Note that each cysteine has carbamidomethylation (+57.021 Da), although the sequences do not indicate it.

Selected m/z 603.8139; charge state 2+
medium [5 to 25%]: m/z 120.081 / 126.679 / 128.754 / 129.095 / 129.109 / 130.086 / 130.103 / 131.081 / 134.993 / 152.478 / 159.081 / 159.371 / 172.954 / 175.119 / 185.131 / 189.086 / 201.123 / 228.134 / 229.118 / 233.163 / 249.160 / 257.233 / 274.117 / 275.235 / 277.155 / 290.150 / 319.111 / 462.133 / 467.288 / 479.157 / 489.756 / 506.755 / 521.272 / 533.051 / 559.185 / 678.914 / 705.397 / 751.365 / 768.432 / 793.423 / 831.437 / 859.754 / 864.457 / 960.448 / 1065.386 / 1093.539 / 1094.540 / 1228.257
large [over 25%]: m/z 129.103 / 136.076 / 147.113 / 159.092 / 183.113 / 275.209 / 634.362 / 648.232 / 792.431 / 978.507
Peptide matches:
1) IDWSALMDKK	near certain, 99%
Molecular formula: C54H87N13O16S | Calculated mass: 1205.6114 Da | Precursor error: +1.5 ppm | Explained intensity: 48% | Bond coverage: 8 of 9 | Source protein: Serine/threonine-protein kinase N2 (PKN2, Q16513) | Taxon: Homo sapiens | Precursor neutral mass: 1205.613 Da | Stretches of unproven order: M7-D8
Annotation: 147.113 -> y1+; 275.209 -> y2+; 521.272 -> y4+; 634.362 -> y5+; 705.397 -> y6+; 792.431 -> y7+; 978.507 -> y8+; 489.756 -> y8++; 1093.539 -> y9+; 229.118 -> b2+; 129.103 -> y1-H2O+; 130.086 -> y1-NH3+; 201.123 -> a2+; 159.092 -> imm. W; 1094.540 -> y9+ 13C

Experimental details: The analysed material came from Homo sapiens. The experiment used HCD for fragmentation.